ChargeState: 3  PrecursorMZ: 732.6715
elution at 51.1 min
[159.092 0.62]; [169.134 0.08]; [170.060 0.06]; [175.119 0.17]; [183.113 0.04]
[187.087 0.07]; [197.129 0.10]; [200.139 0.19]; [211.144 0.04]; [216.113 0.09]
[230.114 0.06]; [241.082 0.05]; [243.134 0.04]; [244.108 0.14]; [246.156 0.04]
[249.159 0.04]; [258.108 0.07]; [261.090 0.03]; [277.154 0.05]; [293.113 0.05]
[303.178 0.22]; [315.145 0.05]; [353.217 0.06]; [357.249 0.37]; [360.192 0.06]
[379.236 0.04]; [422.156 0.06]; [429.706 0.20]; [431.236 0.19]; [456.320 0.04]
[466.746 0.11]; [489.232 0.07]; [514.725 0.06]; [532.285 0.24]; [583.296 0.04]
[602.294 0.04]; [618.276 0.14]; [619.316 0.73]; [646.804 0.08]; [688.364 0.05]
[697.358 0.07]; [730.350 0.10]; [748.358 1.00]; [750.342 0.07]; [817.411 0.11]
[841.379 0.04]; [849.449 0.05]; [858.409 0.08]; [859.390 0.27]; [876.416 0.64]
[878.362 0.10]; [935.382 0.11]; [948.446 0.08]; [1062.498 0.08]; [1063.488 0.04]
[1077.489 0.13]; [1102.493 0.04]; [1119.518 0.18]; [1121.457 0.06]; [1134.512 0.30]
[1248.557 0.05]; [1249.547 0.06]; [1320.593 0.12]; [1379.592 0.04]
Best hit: AKPVYEEMEGWQESTQGAR
Match probability: 99%
Modifications: none
Theoretical neutral mass: 2194.9953 Da
Share of listed intensity explained: 80%
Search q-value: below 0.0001
Species: Paracoccus denitrificans
Measured neutral mass: 2194.993 Da
Order taken from the database: A1-K2, P3-E6
Ions assigned: 748.358 (y7) | 619.316 (y6) | 876.416 (y8) | 159.092 (imm(W)) | 1134.512 (b10) | 859.390 (y8-NH3) | 532.285 (y5) | 303.178 (y3) | 429.706 (y8-H2O++) | 431.236 (y4) | 200.139 (b2) | 1119.518 (y10) | 175.119 (y1) | 244.108 (internal GW) | 618.276 (internal PVYEE) | 1077.489 (b9) | 1320.593 (b11) | 817.411 (b7) | 197.129 (internal PV) | 730.350 (y7-H2O) | 216.113 (internal GW-CO) | 1062.498 (y9) | 169.134 (internal PV-CO) | 948.446 (b8) | 858.409 (y8-H2O) | 489.232 (internal PVYE) | 258.108 (internal QE) | 360.192 (internal PVY) | 422.156 (internal YEE) | 230.114 (internal TQ) | 688.364 (b6) | 315.145 (internal WQ) | 293.113 (internal YE) | 1248.557 (y11) | 1379.592 (y12) | 379.236 (b4-NH3) | 1102.493 (y10-NH3) | 183.113 (b2-NH3) | 602.294 (y6-NH3) | 246.156 (y2) | 261.090 (internal EM)

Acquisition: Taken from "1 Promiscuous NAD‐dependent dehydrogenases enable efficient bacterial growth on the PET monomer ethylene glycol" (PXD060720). The sample comes from Paracoccus denitrificans SD1. Sample details: material: cells. enzyme=trypsin. Acquisition: HCD on Orbitrap Exploris 480.